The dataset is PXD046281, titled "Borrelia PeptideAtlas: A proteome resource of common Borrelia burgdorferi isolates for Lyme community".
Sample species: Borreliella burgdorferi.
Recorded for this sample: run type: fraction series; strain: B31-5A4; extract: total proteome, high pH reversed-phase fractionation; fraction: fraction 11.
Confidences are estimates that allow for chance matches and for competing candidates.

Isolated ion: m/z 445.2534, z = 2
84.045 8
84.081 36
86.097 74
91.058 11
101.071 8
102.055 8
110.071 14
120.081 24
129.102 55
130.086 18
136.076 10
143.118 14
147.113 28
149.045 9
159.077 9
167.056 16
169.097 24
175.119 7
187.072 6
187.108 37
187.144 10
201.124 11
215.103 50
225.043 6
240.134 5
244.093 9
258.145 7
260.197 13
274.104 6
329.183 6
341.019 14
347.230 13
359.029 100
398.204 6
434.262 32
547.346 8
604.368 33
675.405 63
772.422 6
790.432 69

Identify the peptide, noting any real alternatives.
VN[Deamidated]ETGKLK [firm, 99%]

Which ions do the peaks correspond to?
ion	m/z
E-H2O immonium	84.045
K-NH3 immonium	84.081
L/I immonium	86.097
E immonium	102.055
y1-H2O	129.102
y1-NH3	130.086
y1	147.113
int. TG	159.077
a2	187.108
b2	215.103
y2	260.197
y6	675.405
y7-H2O	772.422
y7	790.432

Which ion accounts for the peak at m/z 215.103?
Peak m/z 215.103 -> b2: the first 2 residues (VN), charge 1+.

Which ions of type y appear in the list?
y1, y2, y6 and y7.